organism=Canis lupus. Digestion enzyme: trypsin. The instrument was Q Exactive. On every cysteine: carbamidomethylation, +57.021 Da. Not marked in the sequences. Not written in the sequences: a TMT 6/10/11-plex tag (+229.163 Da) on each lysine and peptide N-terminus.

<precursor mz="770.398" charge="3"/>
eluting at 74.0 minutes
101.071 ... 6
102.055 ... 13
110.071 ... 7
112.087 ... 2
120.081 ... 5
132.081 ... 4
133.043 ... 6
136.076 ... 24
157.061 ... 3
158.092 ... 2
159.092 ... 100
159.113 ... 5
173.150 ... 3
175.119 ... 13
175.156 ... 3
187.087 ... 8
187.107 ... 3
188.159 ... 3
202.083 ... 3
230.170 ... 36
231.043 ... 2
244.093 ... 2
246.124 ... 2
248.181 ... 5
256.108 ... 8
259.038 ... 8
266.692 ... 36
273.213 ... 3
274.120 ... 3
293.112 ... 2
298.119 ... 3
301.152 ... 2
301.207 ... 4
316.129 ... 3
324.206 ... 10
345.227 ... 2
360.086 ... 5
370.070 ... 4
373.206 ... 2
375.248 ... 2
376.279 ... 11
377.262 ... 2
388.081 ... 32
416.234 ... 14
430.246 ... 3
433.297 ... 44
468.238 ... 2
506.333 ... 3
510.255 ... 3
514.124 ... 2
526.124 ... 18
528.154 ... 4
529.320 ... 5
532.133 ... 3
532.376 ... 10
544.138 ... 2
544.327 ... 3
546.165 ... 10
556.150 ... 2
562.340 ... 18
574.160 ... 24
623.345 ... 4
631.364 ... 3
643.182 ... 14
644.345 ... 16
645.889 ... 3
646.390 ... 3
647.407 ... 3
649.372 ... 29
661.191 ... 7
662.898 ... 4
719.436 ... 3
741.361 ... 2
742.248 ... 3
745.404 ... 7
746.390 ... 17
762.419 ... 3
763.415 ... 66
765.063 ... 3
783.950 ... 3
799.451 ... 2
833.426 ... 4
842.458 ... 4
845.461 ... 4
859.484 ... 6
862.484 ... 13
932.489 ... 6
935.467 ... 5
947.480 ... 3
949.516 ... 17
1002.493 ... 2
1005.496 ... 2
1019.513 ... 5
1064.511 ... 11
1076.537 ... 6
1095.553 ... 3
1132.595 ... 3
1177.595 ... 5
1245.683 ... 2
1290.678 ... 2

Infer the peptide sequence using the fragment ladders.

The 3+ precursor at m/z 770.398 corresponds to a neutral mass of 2308.172 Da.

y ions read from the C-terminal end; the starting point is water plus a proton (19.018):
y1 175.119: +156.101 = R
y2 532.376: +357.257 = K(+229.16)
y3 647.407: +115.031 = a mass that would fit D
y5 859.484: +212.077 = tentatively D + P, order unknown
y6 1019.513: +160.029 = C(+57.02)
y7 1132.595: +113.082 = L/I
y8 1245.683: +113.088 = L/I
What remains between the final y ion and the whole peptide (MH+)? 1063.50 = a gap (residues unknown)

We read the b series from the N-terminus, starting from a proton (1.007):
b1 301.207: +300.200 = A with the terminal +229.16
b2 416.234: +115.027 = D
b3 529.320: +113.086 = L/I
b4 644.345: +115.025 = D
b6 935.467: +291.122 = tentatively Q + Y, order unknown
b7 1064.511: +129.044 = E
b8 1177.595: +113.084 = L/I
b9 1290.678: +113.083 = L/I

The steps fix ADLD(291.122 Da)ELLC(212.077 Da)(115.031 Da)KR, where a mass stands for residues that they leave open. Read L as L or I.

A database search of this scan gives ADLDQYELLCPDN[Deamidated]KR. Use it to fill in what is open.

- QY: calculated 291.122, observed 291.122
- PD: calculated 212.080, observed 212.077
- N[Deamidated]: calculated 115.027, observed 115.031
The peptide's calculated mass is 2308.177 Da.

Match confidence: 99%
Annotated peaks:
* 175.119 = y1
* 532.376 = y2
* 266.692 = y2(2+)
* 647.407 = y3
* 324.206 = y3(2+)
* 859.484 = y5
* 430.246 = y5(2+)
* 1019.513 = y6
* 1132.595 = y7
* 1245.683 = y8
* 623.345 = y8(2+)
* 833.426 = y11(2+)
* 947.480 = y13(2+)
* 301.207 = b1
* 416.234 = b2
* 529.320 = b3
* 644.345 = b4
* 935.467 = b6
* 1064.511 = b7
* 1177.595 = b8
* 1290.678 = b9
* 158.092 = y1-NH3
* 745.404 = y4-NH3
* 373.206 = y4-NH3(2+)
* 842.458 = y5-NH3
* 1002.493 = y6-NH3
* 273.213 = a1
* 101.071 = imm Q
* 102.055 = imm E
* 112.087 = imm R-NH3
* 133.043 = imm C(cam)
* 136.076 = imm Y
* 230.170 = whole tag